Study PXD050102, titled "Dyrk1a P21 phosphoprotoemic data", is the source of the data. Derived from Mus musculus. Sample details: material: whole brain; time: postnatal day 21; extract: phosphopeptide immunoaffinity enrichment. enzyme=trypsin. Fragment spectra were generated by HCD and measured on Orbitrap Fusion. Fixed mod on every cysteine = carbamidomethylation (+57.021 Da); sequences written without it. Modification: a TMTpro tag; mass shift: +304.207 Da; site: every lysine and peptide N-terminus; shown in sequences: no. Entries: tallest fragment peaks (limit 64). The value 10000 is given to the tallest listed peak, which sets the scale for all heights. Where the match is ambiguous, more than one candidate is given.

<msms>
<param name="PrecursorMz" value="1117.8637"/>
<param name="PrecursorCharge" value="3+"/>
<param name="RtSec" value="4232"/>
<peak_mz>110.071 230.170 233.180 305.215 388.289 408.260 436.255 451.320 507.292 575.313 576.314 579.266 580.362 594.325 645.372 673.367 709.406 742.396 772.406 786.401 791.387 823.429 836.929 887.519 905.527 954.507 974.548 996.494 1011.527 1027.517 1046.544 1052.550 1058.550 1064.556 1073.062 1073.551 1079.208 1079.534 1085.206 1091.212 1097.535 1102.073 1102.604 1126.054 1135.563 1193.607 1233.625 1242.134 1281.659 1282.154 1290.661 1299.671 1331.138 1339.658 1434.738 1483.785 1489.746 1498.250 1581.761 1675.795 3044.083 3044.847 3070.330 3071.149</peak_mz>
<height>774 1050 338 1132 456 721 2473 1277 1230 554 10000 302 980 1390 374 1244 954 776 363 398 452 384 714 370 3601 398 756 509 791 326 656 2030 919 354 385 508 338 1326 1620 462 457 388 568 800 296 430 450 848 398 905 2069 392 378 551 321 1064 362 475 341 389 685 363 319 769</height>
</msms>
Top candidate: MAS(+79.97)PPPSGPPSAAHTPFHQS(+79.97)PVEEK [near certain, 99%]
Modified residues: phosphorylation on S3 and phosphorylation on S20 | Calculated monoisotopic mass: 3350.5693 Da | Error: -0.0 ppm | Matched intensity: 66% | Bond coverage: 8 of 24 | Species: Mus musculus
Fragment assignments:
110.071	H immonium
305.215	tag ion
408.260	a1
436.255	b1
451.320	y1
507.292	b2
576.314	b3-H3PO4
580.362	y2
673.367	b4-H3PO4
709.406	y3
742.396	y10-H3PO4^2+
786.401	b14-H3PO4^2+
791.387	y10^2+
836.929	b15-H3PO4^2+
887.519	y5-H2O
905.527	y5
954.507	b7-H3PO4
974.548	y6-H3PO4
1011.527	b8-H3PO4
1027.517	b18-H3PO4^2+
1073.062	y17-H3PO4^2+
1085.206	precursor-H3PO4^3+
1102.604	y7-H3PO4
1193.607	y20-H3PO4^2+
1242.134	y21-H3PO4^2+
1290.661	y22-H3PO4^2+
1331.138	y22-NH3^2+
1339.658	y22^2+
1434.738	b13-H3PO4
1483.785	y10-H3PO4
1581.761	y10